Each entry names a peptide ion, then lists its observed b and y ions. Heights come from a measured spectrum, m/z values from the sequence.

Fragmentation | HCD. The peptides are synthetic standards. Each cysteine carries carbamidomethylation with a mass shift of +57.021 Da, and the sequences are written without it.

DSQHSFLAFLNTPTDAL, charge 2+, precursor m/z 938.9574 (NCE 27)
516.266 100 [y5]
886.405 52 [b8]
1033.474 52 [b9]
815.368 37 [b7]
1146.558 36 [b10]
1361.648 28 [b12]
617.314 27 [y6]
1260.601 22 [b11]
681.328 21 [b12 2+]
844.441 15 [y8]
702.284 13 [b6]
731.357 11 [y7]
132.102 9 [y1]
555.216 9 [b5]
991.509 9 [y9]
1062.547 7 [y10]
203.139 6 [y2]
468.184 6 [b4]

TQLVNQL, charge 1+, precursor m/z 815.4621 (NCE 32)
343.198 100 [b3]
230.114 97 [b2]
442.266 18 [b4]
374.203 17 [y3]
260.160 11 [y2]
556.309 7 [b5]
684.367 7 [b6]
473.272 3 [y4]
586.356 3 [y5]

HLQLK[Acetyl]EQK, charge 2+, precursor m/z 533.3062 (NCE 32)
251.150 100 [b2]
815.462 80 [y6]
928.546 66 [y7]
791.441 40 [b6]
662.398 29 [b5]
687.404 29 [y5]
147.113 20 [y1]
574.320 20 [y4]
275.171 17 [y2]
492.293 16 [b4]
919.500 15 [b7]
379.209 14 [b3]
404.214 10 [y3]
331.703 8 [b5 2+]
396.224 5 [b6 2+]
464.777 2 [y7 2+]

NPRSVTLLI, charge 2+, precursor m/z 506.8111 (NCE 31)
768.436 100 [b7]
881.520 33 [b8]
655.352 30 [b6]
245.186 25 [y2]
132.102 20 [y1]
554.305 6 [b5]
328.180 4 [b6 2+]
384.722 4 [b7 2+]
368.204 2 [b3]
455.236 1 [b4]

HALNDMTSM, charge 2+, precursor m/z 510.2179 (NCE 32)
551.257 100 [b5]
150.058 79 [y1]
237.090 70 [y2]
209.103 37 [b2]
682.298 35 [b6]
436.230 14 [b4]
322.187 11 [b3]
783.345 10 [b7]
392.176 7 [b7 2+]
870.377 5 [b8]
338.138 4 [y3]
276.132 2 [b5 2+]

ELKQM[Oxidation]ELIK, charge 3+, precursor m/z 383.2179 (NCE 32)
147.113 100 [y1]
260.197 50 [y2]
373.281 21 [y3]
502.324 14 [y4]
243.134 11 [b2]
453.260 11 [y7 2+]
646.323 6 [b5]
649.359 5 [y5]
777.417 4 [y6]
187.144 2 [y3 2+]

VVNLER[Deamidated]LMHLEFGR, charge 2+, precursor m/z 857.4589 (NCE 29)
758.394 100 [y6]
1002.519 96 [y8]
313.187 83 [b3]
889.435 73 [y7]
508.251 43 [y4]
379.209 40 [y3]
426.271 37 [b4]
621.336 31 [y5]
1159.604 25 [y9]
1288.647 15 [y10]
232.140 12 [y2]
555.314 12 [b5]
199.144 11 [b2]
701.369 10 [y11 2+]